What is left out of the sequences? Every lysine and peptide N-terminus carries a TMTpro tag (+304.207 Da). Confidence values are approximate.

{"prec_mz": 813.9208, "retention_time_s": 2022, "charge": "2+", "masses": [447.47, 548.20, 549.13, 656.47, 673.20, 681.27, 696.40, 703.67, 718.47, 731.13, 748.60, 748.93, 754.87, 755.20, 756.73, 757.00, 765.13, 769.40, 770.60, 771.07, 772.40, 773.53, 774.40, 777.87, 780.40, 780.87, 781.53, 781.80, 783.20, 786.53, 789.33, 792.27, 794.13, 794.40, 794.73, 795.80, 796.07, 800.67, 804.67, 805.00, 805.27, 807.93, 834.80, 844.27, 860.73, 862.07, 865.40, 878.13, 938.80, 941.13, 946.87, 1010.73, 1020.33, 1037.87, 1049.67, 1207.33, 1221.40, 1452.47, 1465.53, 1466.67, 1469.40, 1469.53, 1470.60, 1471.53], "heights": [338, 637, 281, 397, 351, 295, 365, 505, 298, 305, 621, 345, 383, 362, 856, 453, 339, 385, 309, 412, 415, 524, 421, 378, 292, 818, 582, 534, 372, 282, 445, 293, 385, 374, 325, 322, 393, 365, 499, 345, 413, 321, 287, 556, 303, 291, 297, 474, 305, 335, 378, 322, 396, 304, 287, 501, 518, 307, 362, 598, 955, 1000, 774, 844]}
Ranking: unassigned
Neutral mass: 1625.827 Da

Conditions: The origin of the sample is Homo sapiens. The sample: material: pluripotent stem cell chromatin; extract: anti-PCGF3+5 chromatin immunoprecipitation (RIME). The proteins underwent trypsin digestion. Instrument used: Orbitrap Fusion Lumos. Fragmentation used: CID. Fragment m/z values are accurate only to about 0.5.